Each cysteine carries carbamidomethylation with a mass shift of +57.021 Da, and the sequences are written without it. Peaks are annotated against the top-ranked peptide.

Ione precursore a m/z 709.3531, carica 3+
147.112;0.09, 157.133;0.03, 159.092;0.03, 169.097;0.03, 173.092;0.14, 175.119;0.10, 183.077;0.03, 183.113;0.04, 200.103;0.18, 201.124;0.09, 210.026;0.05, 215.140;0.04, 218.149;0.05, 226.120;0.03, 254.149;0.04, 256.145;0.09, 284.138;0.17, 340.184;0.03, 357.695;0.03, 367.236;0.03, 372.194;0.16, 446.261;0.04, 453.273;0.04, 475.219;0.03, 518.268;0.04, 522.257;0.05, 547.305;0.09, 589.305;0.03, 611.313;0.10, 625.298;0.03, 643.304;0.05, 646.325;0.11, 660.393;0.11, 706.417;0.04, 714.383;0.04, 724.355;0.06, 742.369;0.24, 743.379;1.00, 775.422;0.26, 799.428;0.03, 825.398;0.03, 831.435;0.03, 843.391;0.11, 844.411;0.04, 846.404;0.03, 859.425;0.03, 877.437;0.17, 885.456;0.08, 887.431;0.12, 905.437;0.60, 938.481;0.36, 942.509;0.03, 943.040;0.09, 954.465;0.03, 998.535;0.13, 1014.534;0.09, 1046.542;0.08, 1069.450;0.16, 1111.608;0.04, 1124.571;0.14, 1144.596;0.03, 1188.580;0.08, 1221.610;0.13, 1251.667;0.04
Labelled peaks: [(147.112, "y1"), (159.092, "imm(W)"), (201.124, "y2-17"), (215.140, "a2"), (218.149, "y2"), (256.145, "PW-28 internal"), (284.138, "PW internal"), (446.261, "y4"), (547.305, "y5"), (611.313, "y10^2"), (625.298, "b5-18"), (643.304, "b5"), (660.393, "y6"), (724.355, "b6-18"), (742.369, "b6"), (775.422, "y7"), (877.437, "a7"), (887.431, "b7-18"), (905.437, "b7"), (938.481, "y8"), (1124.571, "y9"), (1188.580, "b9"), (1221.610, "y10")]
Ranked matches:
  ELDREVYPWYN[Deamidated]LTVEAK: 99%
PTMs: deamidation on N11
Precursor error: +0.3 ppm
Neutral mass: 2125.037 Da

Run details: Sample species: Homo sapiens. Recorded for this sample: material: lung tissue; clinical group: lung adenocarcinoma tumor; method: nanoLC-MS/MS, Q Exactive Plus, data-dependent, label-free. The peptides come from proteins digested with trypsin. The experiment used HCD for fragmentation.